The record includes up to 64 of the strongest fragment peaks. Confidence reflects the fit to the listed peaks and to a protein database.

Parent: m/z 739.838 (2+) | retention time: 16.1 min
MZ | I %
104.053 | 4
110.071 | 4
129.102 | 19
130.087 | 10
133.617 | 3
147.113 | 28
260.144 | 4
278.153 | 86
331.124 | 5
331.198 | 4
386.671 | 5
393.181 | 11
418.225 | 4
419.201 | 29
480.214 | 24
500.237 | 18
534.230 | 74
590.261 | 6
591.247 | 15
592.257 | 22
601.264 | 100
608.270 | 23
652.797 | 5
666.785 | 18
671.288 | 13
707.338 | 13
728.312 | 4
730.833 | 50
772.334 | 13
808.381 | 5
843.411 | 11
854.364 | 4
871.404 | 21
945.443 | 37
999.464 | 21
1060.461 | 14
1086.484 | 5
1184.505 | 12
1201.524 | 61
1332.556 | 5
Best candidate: RFDDHTVQSDMK
Certainty: firm, 99%
Modifications: none
Chemical formula: C61H95N19O22S
Theoretical neutral mass: 1477.6620 Da
Intensity explained: 97%
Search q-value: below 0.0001
Taxon: Nezara viridula
Residues the ladder does not order: R1-D3
Peak assignments: y1 147.113, y2 278.153, y3 393.181, y4 480.214, y5 608.270, y6 707.338, y7 808.381, y8 945.443, y9 1060.461, b3 419.201, b4 534.230, b5 671.288, b6 772.334, b6++ 386.671, b7 871.404, b8 999.464, b8++ 500.237, b9 1086.484, b10 1201.524, b10++ 601.264, b11 1332.556, b11++ 666.785, y1-H2O 129.102, y1-NH3 130.087, y2-H2O 260.144, y5-H2O 590.261, y5-NH3 591.247, b10-NH3 1184.505, b10-H2O++ 592.257, a7 843.411, prec-H2O++ 730.833, int. QSD 331.124, immonium M 104.053, immonium H 110.071

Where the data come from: The sample material stems from Nezara viridula. Salivary glands from four mature females dissected, crushed and sonicated in extraction buffer; reduced, alkylated, cleaned up with a 2D Clean-Up Kit, digested in solution with trypsin; LC-MS/MS on Q Exactive Plus, positive ion mode. Experimental condition: material: salivary glands; sex and stage: mature female; extract: soluble protein extract, trypsin digest. The digestion used trypsin. Recorded on Q Exactive Plus.